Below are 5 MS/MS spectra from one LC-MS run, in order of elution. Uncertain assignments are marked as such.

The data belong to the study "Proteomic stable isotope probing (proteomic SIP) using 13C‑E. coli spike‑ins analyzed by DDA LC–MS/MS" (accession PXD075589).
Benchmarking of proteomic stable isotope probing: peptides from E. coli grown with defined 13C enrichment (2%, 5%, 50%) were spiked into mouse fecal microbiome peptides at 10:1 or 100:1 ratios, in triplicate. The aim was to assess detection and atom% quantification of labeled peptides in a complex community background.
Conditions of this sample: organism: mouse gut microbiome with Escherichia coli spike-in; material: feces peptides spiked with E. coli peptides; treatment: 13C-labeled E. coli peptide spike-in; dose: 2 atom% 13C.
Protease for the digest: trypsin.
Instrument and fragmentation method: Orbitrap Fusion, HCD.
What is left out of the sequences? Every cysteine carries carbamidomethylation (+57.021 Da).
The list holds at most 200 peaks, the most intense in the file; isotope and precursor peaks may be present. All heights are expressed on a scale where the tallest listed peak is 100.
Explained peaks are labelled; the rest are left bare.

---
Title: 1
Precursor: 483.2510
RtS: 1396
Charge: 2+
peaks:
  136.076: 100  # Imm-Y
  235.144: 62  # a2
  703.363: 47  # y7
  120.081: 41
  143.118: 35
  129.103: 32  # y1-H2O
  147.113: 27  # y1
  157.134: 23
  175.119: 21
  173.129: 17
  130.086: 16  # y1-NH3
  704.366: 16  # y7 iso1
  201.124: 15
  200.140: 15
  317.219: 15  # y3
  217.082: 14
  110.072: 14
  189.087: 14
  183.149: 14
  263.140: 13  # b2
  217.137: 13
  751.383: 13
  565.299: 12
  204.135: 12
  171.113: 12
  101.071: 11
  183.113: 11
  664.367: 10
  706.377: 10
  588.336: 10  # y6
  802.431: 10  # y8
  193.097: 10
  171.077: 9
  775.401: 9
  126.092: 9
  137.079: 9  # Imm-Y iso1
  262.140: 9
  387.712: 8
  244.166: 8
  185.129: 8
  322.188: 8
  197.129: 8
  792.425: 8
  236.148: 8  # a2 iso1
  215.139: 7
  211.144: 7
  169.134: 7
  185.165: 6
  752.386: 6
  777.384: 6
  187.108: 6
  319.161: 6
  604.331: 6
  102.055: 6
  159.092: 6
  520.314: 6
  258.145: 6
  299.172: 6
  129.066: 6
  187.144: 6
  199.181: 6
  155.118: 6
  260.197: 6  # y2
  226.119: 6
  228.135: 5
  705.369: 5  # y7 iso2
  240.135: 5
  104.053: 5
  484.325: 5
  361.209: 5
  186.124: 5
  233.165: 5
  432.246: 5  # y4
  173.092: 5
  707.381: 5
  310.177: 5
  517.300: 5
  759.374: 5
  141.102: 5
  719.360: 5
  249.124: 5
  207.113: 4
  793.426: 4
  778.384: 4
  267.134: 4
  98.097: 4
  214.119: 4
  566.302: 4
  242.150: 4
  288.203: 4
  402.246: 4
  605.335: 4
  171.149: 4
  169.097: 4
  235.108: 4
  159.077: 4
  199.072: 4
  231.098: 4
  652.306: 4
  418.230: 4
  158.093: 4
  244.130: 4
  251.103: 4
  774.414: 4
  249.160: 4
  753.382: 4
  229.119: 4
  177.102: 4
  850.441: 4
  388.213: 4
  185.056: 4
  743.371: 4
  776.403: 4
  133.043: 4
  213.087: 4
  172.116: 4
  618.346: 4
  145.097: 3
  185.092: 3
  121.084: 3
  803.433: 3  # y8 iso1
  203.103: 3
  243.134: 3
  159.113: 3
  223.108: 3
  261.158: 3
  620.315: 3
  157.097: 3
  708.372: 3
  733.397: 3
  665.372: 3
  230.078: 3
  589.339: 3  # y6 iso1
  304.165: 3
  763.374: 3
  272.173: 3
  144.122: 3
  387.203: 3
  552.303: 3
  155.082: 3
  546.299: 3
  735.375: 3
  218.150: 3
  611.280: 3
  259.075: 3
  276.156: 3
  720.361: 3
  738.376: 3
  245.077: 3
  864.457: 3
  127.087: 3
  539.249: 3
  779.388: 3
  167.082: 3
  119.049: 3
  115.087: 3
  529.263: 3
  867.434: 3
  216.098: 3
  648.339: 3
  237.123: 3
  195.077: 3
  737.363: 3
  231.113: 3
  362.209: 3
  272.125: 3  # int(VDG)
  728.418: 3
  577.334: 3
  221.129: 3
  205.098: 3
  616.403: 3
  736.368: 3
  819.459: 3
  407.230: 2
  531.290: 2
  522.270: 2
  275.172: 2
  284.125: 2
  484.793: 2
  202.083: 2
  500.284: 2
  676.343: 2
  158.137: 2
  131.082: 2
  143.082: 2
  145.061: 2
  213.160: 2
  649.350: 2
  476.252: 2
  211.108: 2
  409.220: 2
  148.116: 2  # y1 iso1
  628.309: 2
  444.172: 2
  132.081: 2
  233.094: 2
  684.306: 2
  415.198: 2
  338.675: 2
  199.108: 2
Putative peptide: YVDGVDGLK - 95%

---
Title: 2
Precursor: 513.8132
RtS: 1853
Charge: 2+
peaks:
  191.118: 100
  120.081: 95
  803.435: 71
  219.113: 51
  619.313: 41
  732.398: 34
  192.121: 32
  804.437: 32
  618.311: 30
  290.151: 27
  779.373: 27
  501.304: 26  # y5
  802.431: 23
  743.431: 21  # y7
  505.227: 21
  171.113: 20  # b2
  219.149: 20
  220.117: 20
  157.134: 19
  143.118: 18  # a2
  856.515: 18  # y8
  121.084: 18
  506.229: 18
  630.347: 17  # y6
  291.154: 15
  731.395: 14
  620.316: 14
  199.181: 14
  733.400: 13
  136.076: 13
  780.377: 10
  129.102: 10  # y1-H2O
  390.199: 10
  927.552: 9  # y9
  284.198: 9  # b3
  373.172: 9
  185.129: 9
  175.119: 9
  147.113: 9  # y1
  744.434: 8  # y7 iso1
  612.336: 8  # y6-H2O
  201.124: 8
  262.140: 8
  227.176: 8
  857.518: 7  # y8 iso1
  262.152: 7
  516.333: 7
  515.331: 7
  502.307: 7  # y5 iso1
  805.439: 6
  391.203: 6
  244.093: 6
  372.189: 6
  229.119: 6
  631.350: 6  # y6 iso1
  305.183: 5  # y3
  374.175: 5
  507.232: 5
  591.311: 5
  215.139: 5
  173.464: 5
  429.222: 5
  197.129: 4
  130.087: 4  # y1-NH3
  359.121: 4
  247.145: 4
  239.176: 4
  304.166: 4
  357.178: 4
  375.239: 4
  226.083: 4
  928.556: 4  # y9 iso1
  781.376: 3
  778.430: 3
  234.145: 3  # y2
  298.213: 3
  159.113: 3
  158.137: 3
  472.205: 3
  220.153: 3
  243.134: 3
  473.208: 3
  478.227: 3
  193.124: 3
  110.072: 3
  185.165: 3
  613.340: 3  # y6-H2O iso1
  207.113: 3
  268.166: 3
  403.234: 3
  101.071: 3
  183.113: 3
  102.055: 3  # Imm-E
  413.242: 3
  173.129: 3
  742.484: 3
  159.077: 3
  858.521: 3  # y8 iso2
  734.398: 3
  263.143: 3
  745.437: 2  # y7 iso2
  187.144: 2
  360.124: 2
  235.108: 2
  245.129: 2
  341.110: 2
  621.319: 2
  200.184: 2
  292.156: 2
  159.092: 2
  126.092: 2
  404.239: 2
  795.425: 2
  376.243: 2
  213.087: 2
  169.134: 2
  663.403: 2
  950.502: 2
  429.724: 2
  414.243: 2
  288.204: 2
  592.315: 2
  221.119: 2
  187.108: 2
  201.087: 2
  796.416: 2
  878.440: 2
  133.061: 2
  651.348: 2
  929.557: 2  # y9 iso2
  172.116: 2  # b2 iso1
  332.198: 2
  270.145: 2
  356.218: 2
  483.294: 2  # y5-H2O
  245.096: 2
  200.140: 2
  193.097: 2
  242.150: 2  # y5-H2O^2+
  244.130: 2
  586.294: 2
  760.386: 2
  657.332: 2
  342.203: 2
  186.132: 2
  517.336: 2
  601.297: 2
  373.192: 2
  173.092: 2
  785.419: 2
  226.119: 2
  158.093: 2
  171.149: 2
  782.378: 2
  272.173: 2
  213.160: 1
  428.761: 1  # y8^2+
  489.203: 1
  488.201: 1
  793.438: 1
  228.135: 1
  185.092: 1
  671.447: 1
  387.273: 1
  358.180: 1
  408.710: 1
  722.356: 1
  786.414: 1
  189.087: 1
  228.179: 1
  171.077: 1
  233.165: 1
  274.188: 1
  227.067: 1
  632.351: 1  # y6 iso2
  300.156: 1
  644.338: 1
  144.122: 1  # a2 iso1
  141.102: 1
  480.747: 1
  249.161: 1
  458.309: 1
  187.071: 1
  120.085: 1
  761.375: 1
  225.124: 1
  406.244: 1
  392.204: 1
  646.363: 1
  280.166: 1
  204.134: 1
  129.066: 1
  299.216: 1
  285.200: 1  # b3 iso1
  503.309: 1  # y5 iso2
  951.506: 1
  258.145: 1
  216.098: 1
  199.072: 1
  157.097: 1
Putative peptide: VALLEPVASK - 99%

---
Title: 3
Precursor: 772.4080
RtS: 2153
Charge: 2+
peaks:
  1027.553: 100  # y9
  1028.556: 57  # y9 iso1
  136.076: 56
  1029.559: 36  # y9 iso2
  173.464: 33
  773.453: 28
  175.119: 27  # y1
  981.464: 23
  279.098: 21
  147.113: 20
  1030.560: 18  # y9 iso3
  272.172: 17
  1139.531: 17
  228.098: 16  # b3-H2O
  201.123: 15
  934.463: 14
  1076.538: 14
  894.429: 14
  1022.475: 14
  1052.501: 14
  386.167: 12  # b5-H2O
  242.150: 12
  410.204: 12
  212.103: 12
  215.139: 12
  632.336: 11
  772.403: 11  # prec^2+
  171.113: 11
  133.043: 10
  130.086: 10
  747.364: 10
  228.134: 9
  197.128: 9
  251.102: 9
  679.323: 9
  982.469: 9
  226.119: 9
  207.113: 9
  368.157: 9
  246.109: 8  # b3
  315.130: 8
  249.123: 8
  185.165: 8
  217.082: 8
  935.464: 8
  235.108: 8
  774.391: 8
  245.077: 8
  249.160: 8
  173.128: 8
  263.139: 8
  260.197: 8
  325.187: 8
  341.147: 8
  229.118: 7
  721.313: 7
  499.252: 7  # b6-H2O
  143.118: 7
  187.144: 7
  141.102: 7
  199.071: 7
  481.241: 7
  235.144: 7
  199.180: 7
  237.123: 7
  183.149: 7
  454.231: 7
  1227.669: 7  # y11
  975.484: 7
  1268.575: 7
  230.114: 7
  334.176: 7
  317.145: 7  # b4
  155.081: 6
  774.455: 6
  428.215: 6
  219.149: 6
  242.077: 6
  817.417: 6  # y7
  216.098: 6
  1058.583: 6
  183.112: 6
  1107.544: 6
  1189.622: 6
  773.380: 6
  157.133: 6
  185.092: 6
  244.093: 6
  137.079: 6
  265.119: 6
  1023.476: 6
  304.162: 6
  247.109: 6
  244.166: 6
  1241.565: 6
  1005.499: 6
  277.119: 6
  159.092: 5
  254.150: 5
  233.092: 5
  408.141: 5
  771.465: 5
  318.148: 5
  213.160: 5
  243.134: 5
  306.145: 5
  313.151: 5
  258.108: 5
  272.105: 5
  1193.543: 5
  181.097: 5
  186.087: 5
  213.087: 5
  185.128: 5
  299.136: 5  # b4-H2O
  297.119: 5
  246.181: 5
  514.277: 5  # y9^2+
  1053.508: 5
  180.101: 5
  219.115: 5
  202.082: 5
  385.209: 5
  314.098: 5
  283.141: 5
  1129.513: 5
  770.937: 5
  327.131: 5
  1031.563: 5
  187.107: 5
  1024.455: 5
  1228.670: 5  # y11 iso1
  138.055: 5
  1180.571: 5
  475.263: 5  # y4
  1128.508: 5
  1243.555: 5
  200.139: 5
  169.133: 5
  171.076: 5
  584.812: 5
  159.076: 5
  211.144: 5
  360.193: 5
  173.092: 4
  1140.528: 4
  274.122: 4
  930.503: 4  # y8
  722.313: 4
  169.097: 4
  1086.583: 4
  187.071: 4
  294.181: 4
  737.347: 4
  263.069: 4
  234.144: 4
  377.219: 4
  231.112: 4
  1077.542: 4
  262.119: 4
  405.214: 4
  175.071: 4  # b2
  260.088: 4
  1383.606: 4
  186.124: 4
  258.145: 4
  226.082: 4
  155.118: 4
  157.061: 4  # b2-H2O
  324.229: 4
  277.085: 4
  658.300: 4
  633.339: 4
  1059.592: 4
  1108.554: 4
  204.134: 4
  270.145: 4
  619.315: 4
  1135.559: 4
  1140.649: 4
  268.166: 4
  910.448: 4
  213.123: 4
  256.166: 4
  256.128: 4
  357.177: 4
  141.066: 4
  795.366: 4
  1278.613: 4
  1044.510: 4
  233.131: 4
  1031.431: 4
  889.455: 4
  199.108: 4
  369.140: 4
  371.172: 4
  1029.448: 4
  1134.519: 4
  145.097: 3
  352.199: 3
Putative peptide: SSAASIPLNVEAQTR - 80% / anything else - 20%

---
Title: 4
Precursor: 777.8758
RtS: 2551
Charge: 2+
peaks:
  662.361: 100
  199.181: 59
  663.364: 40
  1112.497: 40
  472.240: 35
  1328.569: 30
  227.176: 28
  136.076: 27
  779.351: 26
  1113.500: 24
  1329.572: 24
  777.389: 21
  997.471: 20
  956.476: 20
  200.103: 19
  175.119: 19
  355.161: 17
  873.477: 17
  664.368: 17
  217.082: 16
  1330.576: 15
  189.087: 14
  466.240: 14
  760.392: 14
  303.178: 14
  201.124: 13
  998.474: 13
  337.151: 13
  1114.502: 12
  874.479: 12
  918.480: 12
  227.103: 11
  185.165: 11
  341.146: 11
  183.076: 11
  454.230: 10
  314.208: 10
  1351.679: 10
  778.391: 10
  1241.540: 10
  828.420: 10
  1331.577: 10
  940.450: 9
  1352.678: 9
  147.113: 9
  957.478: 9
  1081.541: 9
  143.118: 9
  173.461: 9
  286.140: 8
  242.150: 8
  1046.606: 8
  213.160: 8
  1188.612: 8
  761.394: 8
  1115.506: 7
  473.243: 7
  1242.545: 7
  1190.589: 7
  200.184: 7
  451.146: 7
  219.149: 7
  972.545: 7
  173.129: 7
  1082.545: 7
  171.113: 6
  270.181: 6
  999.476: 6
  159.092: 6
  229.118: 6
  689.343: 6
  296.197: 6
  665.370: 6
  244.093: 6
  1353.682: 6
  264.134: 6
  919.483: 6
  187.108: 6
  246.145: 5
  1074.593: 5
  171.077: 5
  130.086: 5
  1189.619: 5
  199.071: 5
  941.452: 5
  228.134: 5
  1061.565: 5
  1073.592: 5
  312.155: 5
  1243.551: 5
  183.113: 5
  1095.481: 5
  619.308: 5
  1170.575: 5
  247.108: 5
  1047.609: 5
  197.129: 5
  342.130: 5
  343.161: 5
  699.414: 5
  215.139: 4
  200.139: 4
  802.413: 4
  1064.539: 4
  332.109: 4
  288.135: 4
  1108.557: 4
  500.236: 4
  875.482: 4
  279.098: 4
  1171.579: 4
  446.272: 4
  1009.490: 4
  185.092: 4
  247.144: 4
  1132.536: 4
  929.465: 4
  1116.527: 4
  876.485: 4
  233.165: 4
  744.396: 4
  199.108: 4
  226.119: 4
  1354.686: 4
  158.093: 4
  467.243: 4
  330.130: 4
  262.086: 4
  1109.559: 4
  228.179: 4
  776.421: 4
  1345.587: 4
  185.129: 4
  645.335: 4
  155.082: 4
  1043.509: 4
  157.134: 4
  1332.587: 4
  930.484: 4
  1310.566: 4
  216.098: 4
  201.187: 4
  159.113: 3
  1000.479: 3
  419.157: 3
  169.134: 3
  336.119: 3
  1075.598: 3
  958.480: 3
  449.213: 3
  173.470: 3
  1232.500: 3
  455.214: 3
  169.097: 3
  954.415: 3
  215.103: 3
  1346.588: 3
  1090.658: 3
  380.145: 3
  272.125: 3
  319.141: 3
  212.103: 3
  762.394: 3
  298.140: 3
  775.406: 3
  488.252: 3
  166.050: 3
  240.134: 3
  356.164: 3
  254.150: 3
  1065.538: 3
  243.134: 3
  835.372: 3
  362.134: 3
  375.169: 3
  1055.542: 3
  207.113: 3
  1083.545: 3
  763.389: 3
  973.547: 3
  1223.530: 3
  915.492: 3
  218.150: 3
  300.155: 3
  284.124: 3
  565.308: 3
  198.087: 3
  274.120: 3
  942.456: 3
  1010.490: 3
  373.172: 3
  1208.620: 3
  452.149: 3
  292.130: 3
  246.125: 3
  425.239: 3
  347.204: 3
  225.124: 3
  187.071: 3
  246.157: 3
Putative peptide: unassigned

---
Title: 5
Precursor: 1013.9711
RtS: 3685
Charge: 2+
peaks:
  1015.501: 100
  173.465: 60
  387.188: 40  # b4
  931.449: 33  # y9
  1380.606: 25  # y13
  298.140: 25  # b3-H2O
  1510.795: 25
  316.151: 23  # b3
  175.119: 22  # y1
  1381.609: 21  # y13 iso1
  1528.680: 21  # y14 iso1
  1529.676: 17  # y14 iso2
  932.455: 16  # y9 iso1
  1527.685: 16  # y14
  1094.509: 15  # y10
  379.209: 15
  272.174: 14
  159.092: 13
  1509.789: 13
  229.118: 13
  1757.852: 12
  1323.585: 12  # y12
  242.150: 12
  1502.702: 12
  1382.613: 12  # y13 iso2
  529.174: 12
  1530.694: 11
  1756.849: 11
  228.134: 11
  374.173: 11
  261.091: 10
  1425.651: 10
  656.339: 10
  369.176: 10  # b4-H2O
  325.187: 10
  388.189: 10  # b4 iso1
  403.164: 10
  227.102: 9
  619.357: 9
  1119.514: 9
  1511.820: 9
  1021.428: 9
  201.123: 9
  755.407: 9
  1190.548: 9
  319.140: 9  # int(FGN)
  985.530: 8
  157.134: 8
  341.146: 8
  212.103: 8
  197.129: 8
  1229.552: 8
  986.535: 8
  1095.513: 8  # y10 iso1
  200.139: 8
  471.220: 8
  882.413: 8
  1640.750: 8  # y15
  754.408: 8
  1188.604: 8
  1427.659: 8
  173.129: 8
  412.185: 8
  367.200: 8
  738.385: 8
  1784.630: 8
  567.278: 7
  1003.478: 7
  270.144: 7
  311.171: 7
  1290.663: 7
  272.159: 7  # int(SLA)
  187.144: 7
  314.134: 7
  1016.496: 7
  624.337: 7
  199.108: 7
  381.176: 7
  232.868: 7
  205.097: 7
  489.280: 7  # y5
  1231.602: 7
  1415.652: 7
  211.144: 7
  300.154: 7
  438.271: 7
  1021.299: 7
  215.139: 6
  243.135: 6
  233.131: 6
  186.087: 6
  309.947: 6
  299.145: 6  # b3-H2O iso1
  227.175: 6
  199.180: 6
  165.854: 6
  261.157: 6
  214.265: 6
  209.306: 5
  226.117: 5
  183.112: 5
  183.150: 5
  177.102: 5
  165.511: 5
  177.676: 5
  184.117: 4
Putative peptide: DSLAIFGNDYPTEDGTGVR - 99%